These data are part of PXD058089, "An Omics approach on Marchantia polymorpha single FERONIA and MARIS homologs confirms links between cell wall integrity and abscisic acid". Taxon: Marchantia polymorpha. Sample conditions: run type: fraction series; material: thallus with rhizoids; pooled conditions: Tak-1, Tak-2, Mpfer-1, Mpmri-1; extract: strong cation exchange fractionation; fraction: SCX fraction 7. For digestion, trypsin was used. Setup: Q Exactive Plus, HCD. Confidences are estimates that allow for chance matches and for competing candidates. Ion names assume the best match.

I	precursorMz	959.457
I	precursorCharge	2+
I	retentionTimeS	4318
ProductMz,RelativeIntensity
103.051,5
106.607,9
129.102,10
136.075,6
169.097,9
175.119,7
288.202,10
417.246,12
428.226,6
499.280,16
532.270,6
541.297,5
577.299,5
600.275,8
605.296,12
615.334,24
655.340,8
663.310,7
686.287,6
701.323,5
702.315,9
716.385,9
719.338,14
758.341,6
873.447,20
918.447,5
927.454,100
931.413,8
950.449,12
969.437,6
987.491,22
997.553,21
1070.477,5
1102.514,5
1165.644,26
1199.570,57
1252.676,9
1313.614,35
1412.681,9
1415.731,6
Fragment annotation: 175.119 (y1) | 288.202 (y2) | 417.246 (y3) | 532.270 (y4) | 663.310 (y5) | 873.447 (y7) | 987.491 (y8) | 1102.514 (y9) | 1199.570 (y10) | 1313.614 (y11) | 1412.681 (y12) | 605.296 (b5) | 719.338 (b6) | 931.413 (b8) | 541.297 (b5-CH4SO) | 655.340 (b6-CH4SO) | 701.323 (b6-H2O) | 702.315 (b6-NH3) | 577.299 (a5) | 927.454 (prec-CH4SO 2+) | 950.449 (prec-H2O 2+)
What it could be:
1) KTM[Oxidation]EVNPDNPIMDELR (confidence 99%)
Calculated mass: 1916.8972 Da
Share of listed intensity explained: 66%
Backbone bonds with an ion: 11 of 15
Precursor neutral mass: 1916.899 Da